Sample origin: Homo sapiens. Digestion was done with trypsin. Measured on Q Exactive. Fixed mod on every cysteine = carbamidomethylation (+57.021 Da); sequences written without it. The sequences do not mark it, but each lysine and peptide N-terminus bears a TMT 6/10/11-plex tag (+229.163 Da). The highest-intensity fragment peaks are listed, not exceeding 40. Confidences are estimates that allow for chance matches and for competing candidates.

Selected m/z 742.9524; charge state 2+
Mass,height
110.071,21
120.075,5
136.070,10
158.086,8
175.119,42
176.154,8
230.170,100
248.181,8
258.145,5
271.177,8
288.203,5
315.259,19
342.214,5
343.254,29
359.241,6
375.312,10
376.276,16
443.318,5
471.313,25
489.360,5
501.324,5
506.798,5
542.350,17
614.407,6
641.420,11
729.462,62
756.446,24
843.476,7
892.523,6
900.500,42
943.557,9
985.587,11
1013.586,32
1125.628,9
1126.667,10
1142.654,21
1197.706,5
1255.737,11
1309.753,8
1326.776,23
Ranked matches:
#1 LQAVDSGLIALR (secure, 99%)
Precursor error: -1.5 ppm
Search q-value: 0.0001
Protein match: Structural maintenance of chromosomes protein 5 (SMC5, Q8IY18)
Order not fixed by the main ion series: none
Ions assigned: 175.119: y1, 230.170: tag ion, 258.145: internal SGL, 271.177: y2-NH3, 288.203: y2, 315.259: a1, 342.214: y3-NH3, 343.254: b1, 359.241: y3, 443.318: a2, 471.313: b2, 542.350: b3, 641.420: b4, 729.462: y7, 756.446: b5, 843.476: b6, 900.500: b7, 943.557: y9, 985.587: a8, 1013.586: b8, 1125.628: y11-NH3, 1126.667: b9, 1142.654: y11, 1197.706: b10